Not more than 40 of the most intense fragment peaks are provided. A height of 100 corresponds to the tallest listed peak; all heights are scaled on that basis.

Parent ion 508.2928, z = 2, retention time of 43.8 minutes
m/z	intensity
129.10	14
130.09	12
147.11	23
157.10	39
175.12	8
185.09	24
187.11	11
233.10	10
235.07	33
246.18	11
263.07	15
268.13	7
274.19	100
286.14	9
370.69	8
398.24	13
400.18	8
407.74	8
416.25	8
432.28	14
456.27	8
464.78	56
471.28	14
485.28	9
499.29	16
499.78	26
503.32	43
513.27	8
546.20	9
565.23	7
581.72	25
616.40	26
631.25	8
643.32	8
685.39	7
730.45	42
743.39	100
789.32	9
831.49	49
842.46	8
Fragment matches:
129.10 → y1-H2O
130.09 → y1-NH3
147.11 → y1
157.10 → a2
185.09 → b2
246.18 → y2
268.13 → b3-H2O
286.14 → b3
400.18 → b4
416.25 → y7++
432.28 → y3
456.27 → y8-NH3++
464.78 → y8++
499.29 → parent-H2O++
499.78 → parent-NH3++
503.32 → y4
513.27 → b5
616.40 → y5
730.45 → y6
831.49 → y7
Assignment: SPTNLAK(cm)VK (confidence 0.75)
Observed mass: 1014.571 Da

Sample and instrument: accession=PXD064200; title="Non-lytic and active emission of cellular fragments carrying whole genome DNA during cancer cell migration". The sample material stems from Mus musculus. EV proteins from 200 ml conditioned medium; 20 µg in-gel stacking, DTT reduction, alkylation, trypsin; C18 nanoLC 3 h gradient; Orbitrap Fusion DDA, MS1 120k, HCD 15k, top speed. The enzyme used for digestion was trypsin. These spectra were measured on Orbitrap Fusion.